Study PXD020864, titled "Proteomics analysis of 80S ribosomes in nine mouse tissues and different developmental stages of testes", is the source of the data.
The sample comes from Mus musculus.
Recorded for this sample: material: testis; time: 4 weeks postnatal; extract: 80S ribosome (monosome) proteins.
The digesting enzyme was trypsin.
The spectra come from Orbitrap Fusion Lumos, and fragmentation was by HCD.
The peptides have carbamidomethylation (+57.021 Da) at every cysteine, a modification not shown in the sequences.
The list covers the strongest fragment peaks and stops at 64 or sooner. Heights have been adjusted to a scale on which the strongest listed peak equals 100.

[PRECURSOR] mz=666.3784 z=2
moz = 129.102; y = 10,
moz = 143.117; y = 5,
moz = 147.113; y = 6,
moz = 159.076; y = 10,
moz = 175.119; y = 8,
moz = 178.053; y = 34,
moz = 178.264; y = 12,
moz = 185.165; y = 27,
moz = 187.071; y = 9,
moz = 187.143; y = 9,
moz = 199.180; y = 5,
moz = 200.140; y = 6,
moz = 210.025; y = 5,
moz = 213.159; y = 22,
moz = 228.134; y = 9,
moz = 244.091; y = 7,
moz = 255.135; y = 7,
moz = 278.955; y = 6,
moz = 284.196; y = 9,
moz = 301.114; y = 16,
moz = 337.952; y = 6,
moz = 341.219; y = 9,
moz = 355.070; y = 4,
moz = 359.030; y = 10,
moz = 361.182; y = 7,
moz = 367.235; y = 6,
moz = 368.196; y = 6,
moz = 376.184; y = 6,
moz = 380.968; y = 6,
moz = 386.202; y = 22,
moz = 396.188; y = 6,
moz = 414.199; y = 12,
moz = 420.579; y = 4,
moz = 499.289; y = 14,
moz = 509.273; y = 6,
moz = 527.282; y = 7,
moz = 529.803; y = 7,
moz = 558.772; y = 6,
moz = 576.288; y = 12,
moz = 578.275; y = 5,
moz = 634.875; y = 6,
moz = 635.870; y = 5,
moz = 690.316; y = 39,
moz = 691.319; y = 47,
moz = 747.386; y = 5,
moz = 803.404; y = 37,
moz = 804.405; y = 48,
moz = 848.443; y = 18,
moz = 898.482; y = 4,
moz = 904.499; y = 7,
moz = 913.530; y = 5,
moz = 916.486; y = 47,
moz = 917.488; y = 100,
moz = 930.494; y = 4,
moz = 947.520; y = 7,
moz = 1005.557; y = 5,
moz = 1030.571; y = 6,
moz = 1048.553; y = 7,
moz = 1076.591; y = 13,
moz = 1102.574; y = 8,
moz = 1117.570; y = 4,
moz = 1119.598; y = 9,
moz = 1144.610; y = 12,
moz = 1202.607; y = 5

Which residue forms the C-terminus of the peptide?
That is lysine (K).

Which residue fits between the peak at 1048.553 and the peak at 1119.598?
The peaks are 71.045 apart, matching alanine (A) with residue mass 71.037.

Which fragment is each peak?
147.113 y1; 376.184 y4; 576.288 y6; 747.386 y7; 848.443 y8; 947.520 y9; 1048.553 y10; 1119.598 y11; 213.159 b2; 284.196 b3; 129.102 y1-18; 930.494 y9-17; 1030.571 y10-18; 1102.574 y11-17; 367.235 b4-18; 185.165 a2

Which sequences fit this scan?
{"VLATVTK(carb)TVGGDK": 0.90}

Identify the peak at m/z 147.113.
The peak at m/z 147.113 comes from y1, that is, the last residue (K), charge 1+.